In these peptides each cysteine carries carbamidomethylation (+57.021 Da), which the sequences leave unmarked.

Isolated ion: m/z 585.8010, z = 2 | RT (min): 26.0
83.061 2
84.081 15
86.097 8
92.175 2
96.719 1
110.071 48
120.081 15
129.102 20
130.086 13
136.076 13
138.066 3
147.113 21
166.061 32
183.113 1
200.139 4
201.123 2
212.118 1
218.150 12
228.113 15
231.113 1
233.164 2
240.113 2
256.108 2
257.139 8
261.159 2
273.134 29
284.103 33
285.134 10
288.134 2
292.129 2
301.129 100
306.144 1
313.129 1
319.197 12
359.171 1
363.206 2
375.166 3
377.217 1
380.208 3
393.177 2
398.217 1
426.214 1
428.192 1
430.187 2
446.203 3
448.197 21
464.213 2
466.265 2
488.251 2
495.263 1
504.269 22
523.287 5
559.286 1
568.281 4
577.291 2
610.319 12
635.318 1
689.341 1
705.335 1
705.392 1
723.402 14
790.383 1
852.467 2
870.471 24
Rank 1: YHFLSGFTAK (confidence 99%)
Elemental formula: C57H79N13O14 | Calculated monoisotopic mass: 1169.5869 Da | Share of listed intensity explained: 78% | Bonds covered: 9 of 9 | Source protein: Phosphoenolpyruvate carboxykinase (ATP) (pckA, B6EGP7) | Organism: Aliivibrio salmonicida | Order not shown by the fragments: none
Peaks accounted for:
* 147.11 = y1
* 218.15 = y2
* 319.20 = y3
* 466.27 = y4
* 523.29 = y5
* 610.32 = y6
* 723.40 = y7
* 870.47 = y8
* 504.27 = y9++
* 301.13 = b2
* 448.20 = b3
* 705.34 = b6
* 129.10 = y1-H2O
* 130.09 = y1-NH3
* 200.14 = y2-H2O
* 201.12 = y2-NH3
* 705.39 = y7-H2O
* 852.47 = y8-H2O
* 495.26 = y9-H2O++
* 430.19 = b3-H2O
* 273.13 = a2
* 577.29 = precursor-NH3++
* 233.16 = internal-FL-CO
* 257.14 = internal-HF-CO
* 261.16 = internal-FL
* 285.13 = internal-HF
* 288.13 = internal-GFT-H2O
* 292.13 = internal-SGF
* 306.14 = internal-GFT
* 393.18 = internal-SGFT
* 398.22 = internal-HFL
* 84.08 = Imm-K-NH3
* 86.10 = Imm-L/I
* 110.07 = Imm-H
* 120.08 = Imm-F
* 136.08 = Imm-Y

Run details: The sample material stems from Aliivibrio salmonicida LFI1238. The sample: strain: LFI1238; medium: minimal medium with 1% beta-chitin as sole carbon source; time: mid-exponential phase. Digestion was done with trypsin. Precursors were fragmented using HCD; instrument: Q Exactive.